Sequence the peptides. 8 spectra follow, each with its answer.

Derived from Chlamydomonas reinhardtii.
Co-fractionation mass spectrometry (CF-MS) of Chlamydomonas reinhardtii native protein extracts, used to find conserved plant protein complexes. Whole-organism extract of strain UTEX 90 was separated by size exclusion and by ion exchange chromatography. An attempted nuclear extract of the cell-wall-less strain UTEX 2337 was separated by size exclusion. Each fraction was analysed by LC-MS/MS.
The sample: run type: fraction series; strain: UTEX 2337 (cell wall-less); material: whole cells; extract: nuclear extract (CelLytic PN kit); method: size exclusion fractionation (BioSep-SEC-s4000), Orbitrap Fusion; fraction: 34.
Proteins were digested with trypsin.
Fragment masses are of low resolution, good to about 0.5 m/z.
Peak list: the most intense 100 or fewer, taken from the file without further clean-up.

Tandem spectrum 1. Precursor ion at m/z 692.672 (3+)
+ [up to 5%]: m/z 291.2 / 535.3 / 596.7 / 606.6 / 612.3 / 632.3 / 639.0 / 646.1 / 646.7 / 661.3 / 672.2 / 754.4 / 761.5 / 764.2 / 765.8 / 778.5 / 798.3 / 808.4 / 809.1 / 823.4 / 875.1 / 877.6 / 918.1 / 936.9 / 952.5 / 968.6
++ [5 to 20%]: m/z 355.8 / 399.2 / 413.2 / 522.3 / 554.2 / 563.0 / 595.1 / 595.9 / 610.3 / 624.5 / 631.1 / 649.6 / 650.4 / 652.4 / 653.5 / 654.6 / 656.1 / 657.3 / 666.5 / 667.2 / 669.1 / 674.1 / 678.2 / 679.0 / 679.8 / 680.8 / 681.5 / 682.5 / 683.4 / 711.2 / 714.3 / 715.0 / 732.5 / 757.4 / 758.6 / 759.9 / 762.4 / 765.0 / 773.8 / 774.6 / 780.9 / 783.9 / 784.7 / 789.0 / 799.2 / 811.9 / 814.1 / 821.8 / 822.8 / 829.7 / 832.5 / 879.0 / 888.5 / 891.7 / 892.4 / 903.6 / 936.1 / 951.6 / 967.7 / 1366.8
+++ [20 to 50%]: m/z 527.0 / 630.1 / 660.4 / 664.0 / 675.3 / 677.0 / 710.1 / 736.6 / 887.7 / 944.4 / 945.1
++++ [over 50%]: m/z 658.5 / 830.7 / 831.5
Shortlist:
  STNLNKVEFFADESYRR (prob. 99%)
Chemical formula: C91H138N26O30; Theoretical neutral mass: 2075.0072 Da; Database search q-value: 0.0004; Protein match: Pherophorin domain-containing protein (CHLRE_06g299150v5, A0A2K3DQU3); Protein's organism: Chlamydomonas reinhardtii; Stretches of unproven order: F10-D12, E13-R16
Matched peaks:
| m/z | ion |
|---|---|
| 355.8 | y5^2 |
| 399.2 | b4-NH3 |
| 522.3 | y8^2 |
| 595.9 | y9^2 |
| 630.1 | y15^3 |
| 658.5 | b6 |
| 660.4 | y10^2 |
| 664.0 | y16^3 |
| 710.1 | y11^2 |
| 757.4 | b7 |
| 765.0 | y12-H2O^2 |
| 773.8 | y12^2 |
| 808.4 | y6-NH3 |
| 830.7 | y13^2 |
| 887.7 | y14^2 |
| 944.4 | y15^2 |
| 951.6 | b16^2 |
| 1366.8 | b12 |

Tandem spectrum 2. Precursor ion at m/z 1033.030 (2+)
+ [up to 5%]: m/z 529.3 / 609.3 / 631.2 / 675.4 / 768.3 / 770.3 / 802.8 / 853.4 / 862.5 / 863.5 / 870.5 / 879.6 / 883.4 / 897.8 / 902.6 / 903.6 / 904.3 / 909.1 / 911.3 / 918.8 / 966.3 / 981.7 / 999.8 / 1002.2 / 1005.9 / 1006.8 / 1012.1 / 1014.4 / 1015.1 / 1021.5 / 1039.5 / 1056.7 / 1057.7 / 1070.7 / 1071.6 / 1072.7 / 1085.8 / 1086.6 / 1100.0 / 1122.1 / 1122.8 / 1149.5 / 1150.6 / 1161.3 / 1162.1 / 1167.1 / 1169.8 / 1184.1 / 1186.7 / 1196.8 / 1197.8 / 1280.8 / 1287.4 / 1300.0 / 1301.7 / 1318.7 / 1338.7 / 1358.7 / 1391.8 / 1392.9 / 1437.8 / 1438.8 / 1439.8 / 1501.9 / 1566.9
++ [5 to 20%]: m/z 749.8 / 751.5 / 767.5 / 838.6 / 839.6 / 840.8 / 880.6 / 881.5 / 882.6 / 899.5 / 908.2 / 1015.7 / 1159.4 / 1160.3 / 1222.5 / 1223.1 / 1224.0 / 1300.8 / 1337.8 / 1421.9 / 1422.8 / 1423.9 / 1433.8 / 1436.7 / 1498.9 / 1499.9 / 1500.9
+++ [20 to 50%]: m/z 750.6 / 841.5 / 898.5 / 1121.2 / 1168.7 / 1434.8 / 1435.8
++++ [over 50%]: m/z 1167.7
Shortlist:
  EVAAQQTGLPPANLWQVDK (prob. 98%)
Chemical formula: C92H145N25O29; Theoretical neutral mass: 2064.0640 Da; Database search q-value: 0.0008; Protein match: Chloroplast sulfate-binding protein (Sbp, Q6QJE0); Protein's organism: Chlamydomonas reinhardtii; Stretches of unproven order: E1-Q5, P11-A12, N13-L14, W15-K19
Matched peaks:
| m/z | ion |
|---|---|
| 609.3 | b6-H2O |
| 675.4 | y5 |
| 767.5 | b8-H2O |
| 880.6 | b9-H2O |
| 898.5 | b9 |
| 899.5 | b9 iso1 |
| 902.6 | y7 |
| 1070.7 | y9 |
| 1167.7 | y10 |
| 1168.7 | y10 iso1 |
| 1280.8 | y11 |
| 1337.8 | y12 |
| 1338.7 | y12 iso1 |
| 1421.9 | y13-NH3 |
| 1422.8 | y13-NH3 iso1 |
| 1438.8 | y13 |
| 1439.8 | y13 iso1 |
| 1566.9 | y14 |

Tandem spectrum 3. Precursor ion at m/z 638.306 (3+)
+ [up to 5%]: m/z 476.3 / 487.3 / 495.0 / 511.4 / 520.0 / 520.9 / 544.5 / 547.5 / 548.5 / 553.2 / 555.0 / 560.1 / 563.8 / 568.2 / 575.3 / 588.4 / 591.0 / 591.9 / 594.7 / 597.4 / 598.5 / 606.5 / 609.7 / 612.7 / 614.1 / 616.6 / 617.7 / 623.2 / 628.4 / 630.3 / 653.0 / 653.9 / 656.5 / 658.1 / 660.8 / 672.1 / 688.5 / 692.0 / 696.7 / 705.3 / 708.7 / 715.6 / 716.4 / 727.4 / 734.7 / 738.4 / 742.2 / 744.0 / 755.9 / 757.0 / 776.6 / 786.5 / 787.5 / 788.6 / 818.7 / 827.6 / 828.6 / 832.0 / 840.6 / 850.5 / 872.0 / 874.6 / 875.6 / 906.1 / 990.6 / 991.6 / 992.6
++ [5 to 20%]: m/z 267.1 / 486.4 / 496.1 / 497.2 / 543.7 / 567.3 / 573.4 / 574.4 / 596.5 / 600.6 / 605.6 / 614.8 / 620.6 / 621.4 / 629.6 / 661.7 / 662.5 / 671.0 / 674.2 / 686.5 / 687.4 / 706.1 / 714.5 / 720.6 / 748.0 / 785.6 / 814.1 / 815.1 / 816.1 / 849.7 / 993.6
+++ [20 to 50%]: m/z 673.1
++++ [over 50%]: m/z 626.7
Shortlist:
  NTQSSKYDDSTLSPELK (prob. 99%)
Chemical formula: C80H129N21O33; Theoretical neutral mass: 1911.9062 Da; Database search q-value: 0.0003; Protein match: Sulfotransferase (CHLRE_09g387250v5, A8IZI4); Protein's organism: Chlamydomonas reinhardtii; Stretches of unproven order: N1-T2, S4-D9, S10-T11, P14-K17
Matched peaks:
| m/z | ion |
|---|---|
| 486.4 | y4 |
| 487.3 | y4 iso1 |
| 573.4 | y5 |
| 574.4 | y5 iso1 |
| 605.6 | b11-H2O^2 |
| 686.5 | y6 |
| 687.4 | y6 iso1 |
| 714.5 | b13^2 |
| 785.6 | y14^2 |
| 849.7 | y15^2 |
| 874.6 | y8 |

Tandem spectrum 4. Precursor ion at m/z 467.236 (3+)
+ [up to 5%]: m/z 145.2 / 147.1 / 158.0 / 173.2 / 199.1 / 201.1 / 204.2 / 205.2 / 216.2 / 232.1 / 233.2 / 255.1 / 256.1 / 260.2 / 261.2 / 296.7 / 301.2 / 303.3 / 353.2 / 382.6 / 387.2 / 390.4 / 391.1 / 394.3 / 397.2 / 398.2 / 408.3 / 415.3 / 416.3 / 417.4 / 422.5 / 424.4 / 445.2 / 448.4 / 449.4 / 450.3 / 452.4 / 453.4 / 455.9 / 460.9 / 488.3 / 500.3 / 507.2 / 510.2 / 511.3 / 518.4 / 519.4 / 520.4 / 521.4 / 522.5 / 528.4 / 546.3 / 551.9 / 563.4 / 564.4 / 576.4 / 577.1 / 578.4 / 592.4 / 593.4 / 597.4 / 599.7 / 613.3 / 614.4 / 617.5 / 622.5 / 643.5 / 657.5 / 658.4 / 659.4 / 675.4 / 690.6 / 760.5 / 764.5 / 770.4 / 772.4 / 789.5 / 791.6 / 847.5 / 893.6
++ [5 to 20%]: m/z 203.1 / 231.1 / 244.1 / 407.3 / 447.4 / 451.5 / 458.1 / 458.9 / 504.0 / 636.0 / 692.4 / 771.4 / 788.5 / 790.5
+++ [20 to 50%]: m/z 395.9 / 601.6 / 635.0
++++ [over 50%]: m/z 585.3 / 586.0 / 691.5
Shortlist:
  MVYIWDTSTRK (prob. 99%)
Chemical formula: C63H98N16O18S; Theoretical neutral mass: 1398.6966 Da; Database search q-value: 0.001; Protein match: Uncharacterized protein (CHLRE_06g255400v5, A0A2K3DMA3); Protein's organism: Chlamydomonas reinhardtii; Stretches of unproven order: W5-D6, T7-R10
Matched peaks:
| m/z | ion |
|---|---|
| 147.1 | y1 |
| 203.1 | a2 |
| 231.1 | b2 |
| 296.7 | y5^2 |
| 394.3 | b3 |
| 395.9 | b6-H2O^2 |
| 447.4 | y7^2 |
| 504.0 | y8^2 |
| 585.3 | y9^2 |
| 592.4 | y5 |
| 593.4 | y5 iso1 |
| 635.0 | y10^2 |
| 675.4 | b5-H2O |

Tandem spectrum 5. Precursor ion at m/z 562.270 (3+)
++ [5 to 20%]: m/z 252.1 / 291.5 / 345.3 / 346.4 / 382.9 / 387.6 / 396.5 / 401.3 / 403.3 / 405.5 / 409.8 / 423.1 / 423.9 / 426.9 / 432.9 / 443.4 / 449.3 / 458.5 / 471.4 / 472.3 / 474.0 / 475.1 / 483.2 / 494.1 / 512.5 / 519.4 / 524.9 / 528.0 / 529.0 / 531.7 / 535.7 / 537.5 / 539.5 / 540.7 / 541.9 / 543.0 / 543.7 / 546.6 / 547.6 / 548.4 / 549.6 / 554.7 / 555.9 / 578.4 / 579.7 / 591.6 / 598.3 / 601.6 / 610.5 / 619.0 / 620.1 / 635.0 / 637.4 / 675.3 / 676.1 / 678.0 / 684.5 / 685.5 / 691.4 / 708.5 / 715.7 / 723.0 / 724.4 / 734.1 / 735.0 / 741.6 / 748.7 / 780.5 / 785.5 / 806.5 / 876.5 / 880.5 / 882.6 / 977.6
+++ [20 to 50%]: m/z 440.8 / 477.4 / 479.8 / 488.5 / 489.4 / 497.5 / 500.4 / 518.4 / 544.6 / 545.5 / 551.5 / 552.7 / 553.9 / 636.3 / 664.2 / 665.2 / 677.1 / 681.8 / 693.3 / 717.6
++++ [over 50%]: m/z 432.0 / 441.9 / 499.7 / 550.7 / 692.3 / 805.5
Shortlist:
  NHKEAQTAINEMNGK (prob. 99%)
Chemical formula: C68H113N23O25S; Theoretical neutral mass: 1683.7999 Da; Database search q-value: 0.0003; Protein match: RNA-binding protein 8A (CHLRE_12g526750v5, A8J5G1); Protein's organism: Chlamydomonas reinhardtii; Stretches of unproven order: N1-H2, K3-T7, G14-K15
Matched peaks:
| m/z | ion |
|---|---|
| 252.1 | b2 |
| 403.3 | y7^2 |
| 405.5 | b7^2 |
| 440.8 | b8^2 |
| 449.3 | y4 |
| 497.5 | b9^2 |
| 578.4 | y5 |
| 619.0 | b11^2 |
| 684.5 | b12^2 |
| 692.3 | y6 |
| 693.3 | y6 iso1 |
| 717.6 | y13^2 |
| 741.6 | b13^2 |
| 805.5 | y7 |
| 806.5 | y7 iso1 |
| 876.5 | y8 |
| 880.5 | b8 |

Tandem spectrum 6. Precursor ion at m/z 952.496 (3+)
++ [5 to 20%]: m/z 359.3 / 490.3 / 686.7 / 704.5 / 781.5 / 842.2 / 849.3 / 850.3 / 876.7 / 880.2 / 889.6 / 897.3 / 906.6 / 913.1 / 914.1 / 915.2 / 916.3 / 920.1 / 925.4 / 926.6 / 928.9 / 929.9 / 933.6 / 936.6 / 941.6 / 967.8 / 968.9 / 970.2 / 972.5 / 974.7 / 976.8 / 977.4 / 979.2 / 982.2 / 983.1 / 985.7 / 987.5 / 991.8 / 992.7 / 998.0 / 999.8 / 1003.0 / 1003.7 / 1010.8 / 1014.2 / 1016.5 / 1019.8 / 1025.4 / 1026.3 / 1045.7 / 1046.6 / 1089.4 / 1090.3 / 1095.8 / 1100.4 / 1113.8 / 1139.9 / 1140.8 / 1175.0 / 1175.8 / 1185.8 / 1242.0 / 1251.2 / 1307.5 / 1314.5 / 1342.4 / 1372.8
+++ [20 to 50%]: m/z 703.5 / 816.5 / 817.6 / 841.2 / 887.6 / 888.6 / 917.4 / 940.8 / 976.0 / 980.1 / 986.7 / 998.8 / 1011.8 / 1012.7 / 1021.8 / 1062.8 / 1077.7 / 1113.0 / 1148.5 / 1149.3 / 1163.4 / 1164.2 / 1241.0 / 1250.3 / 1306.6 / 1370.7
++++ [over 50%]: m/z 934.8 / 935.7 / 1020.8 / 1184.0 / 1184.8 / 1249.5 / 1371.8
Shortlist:
  TSSTLAATTEVLAQHADLSAALNVMLAR (prob. 90%)
Chemical formula: C121H207N35O42S; Theoretical neutral mass: 2854.4859 Da; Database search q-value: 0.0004; Protein match: Fe2OG dioxygenase domain-containing protein (CHLRE_08g379950v5, A0A2K3DHZ3); Protein's organism: Chlamydomonas reinhardtii; Stretches of unproven order: T1-A6, T8-L12, A13-D17, S19-A20, N23-M25, L26-R28
Matched peaks:
| m/z | ion |
|---|---|
| 359.3 | y3 |
| 490.3 | y4 or b5 |
| 703.5 | y6 |
| 816.5 | y7 |
| 841.2 | y16^2 |
| 849.3 | b17^2 |
| 887.6 | y8 |
| 976.0 | b20-H2O^2 |
| 1011.8 | y19^2 or b21-H2O^2 |
| 1020.8 | b21^2 |
| 1045.7 | y10 |
| 1113.0 | y21^2 |
| 1148.5 | y22^2 |
| 1184.0 | y23^2 or b24^2 |
| 1249.5 | b25^2 |

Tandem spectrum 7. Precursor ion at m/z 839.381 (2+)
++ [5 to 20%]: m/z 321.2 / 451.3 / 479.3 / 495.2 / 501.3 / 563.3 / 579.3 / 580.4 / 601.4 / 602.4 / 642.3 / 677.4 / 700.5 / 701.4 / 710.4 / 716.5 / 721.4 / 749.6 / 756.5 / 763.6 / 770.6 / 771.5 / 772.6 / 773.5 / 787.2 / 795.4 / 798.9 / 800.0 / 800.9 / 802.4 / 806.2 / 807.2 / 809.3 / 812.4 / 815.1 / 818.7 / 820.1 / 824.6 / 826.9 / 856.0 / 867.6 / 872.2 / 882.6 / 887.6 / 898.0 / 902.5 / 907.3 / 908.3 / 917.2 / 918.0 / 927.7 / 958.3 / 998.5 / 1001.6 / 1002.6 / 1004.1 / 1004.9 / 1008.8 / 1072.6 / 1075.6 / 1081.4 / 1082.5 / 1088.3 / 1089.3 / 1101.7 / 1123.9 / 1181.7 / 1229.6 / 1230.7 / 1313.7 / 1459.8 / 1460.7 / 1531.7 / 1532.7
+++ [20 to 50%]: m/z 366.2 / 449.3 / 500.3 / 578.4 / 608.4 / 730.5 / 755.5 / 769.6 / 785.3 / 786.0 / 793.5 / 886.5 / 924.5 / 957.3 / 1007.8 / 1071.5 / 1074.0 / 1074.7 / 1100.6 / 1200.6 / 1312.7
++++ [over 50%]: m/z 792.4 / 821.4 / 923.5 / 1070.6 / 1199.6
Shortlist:
  FAFIEFMDVEC(cam)AAK (prob. 99%)
Chemical formula: C77H112N16O22S2; Theoretical neutral mass: 1676.7579 Da; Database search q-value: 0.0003; Protein match: RRM domain-containing protein (CHLRE_10g439700v5, A8IIL8); Protein's organism: Chlamydomonas reinhardtii; Stretches of unproven order: F1-A2, C11-A12
Matched peaks:
| m/z | ion |
|---|---|
| 366.2 | b3 |
| 449.3 | y4 |
| 451.3 | a4 |
| 479.3 | b4 |
| 578.4 | y5 |
| 579.3 | y5 iso1 |
| 580.4 | a5 |
| 608.4 | b5 |
| 677.4 | y6 |
| 721.4 | y12-H2O^2 |
| 730.5 | y12^2 |
| 755.5 | b6 |
| 756.5 | b6 iso1 |
| 792.4 | y7 |
| 793.5 | y7 iso1 |
| 886.5 | b7 |
| 887.6 | b7 iso1 |
| 923.5 | y8 |
| 924.5 | y8 iso1 |
| 1001.6 | b8 |
| 1002.6 | b8 iso1 |
| 1070.6 | y9 |
| 1071.5 | y9 iso1 |
| 1100.6 | b9 |
| 1101.7 | b9 iso1 |
| 1181.7 | y10-H2O |
| 1199.6 | y10 |
| 1200.6 | y10 iso1 |
| 1229.6 | b10 |
| 1230.7 | b10 iso1 |
| 1312.7 | y11 |
| 1313.7 | y11 iso1 |
| 1459.8 | y12 |
| 1460.7 | b12 |
| 1531.7 | b13 |
| 1532.7 | b13 iso1 |

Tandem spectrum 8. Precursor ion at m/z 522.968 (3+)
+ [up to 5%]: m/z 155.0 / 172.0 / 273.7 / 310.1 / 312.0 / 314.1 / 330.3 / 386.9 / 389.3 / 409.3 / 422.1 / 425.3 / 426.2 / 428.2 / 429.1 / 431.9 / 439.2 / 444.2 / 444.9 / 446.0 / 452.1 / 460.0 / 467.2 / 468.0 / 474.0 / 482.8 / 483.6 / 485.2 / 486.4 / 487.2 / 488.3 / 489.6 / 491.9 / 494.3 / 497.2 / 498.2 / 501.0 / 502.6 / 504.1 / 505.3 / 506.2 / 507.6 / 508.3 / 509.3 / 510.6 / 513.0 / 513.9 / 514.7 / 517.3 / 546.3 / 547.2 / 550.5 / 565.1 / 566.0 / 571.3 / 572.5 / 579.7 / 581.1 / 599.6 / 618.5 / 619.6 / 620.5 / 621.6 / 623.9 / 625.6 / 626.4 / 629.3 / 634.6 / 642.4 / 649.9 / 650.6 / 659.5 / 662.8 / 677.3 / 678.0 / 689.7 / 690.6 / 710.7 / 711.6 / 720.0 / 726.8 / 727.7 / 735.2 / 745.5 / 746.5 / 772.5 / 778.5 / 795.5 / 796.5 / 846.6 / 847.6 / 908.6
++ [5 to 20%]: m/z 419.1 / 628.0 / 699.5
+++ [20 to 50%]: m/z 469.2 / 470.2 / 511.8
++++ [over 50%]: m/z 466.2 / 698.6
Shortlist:
  GNPGLKIDLIHVYK (prob. 99%)
Chemical formula: C73H119N19O19; Theoretical neutral mass: 1565.8930 Da; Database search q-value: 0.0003; Protein match: Uncharacterized protein (CHLRE_02g143367v5, A0A2K3E4J9); Protein's organism: Chlamydomonas reinhardtii; Stretches of unproven order: G4-L5, I7-I10, V12-K14
Matched peaks:
| m/z | ion |
|---|---|
| 172.0 | b2 |
| 466.2 | y12^3 |
| 501.0 | y8^2 |
| 504.1 | y13^3 |
| 511.8 | b10^2 |
| 546.3 | y4 |
| 547.2 | y4 iso1 |
| 565.1 | y9^2 |
| 579.7 | b11^2 |
| 649.9 | y11^2 |
| 689.7 | y12-H2O^2 |
| 698.6 | y12^2 |